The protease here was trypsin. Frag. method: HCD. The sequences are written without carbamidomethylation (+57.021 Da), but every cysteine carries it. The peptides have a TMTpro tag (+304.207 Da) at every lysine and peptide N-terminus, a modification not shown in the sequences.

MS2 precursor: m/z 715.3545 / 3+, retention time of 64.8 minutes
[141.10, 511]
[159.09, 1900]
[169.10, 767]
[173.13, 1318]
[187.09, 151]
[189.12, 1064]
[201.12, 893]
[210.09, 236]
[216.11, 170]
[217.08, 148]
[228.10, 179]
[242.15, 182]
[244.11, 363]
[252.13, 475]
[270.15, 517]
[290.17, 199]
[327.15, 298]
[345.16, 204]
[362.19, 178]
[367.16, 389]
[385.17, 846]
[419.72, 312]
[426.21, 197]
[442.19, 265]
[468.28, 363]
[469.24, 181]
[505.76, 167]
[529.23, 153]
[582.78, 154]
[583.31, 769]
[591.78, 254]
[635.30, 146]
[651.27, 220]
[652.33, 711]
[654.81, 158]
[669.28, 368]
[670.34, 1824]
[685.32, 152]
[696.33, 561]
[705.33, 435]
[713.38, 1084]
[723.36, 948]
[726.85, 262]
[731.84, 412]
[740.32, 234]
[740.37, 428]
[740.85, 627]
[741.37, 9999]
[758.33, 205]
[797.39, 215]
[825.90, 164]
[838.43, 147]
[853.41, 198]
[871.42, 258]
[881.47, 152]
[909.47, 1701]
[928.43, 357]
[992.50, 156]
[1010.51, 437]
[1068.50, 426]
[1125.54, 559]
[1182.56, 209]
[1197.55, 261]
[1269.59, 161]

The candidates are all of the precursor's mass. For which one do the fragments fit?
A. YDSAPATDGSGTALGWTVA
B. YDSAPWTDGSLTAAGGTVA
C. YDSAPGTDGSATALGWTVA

Answer A: YDSAPATDGSGTALGWTVA. Ion types: b and y; matched: 12 for A, 8 for B and 7 for C.

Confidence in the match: 0.99
Annotated peaks: int. AP-CO = 141.10; imm W = 159.09; int. AP = 169.10; int. TV-CO = 173.13; y2 = 189.12; int. TV = 201.12; int. GW-CO = 216.11; int. TD = 217.08; int. ALG = 242.15; int. GW = 244.11; int. PAT-H2O = 252.13; int. PAT = 270.15; y3 = 290.17; int. GWT-H2O = 327.15; int. GWT = 345.16; int. PATD = 385.17; int. PATDG = 442.19; b1 = 468.28; int. PATDGS = 529.23; b2 = 583.31; b3-H2O = 652.33; b3 = 670.34; a4 = 713.38; b4-H2O = 723.36; b4 = 741.37; b5 = 838.43; a6 = 881.47; b6 = 909.47; b7-H2O = 992.50; b7 = 1010.51; b8 = 1125.54; b9 = 1182.56; b10 = 1269.59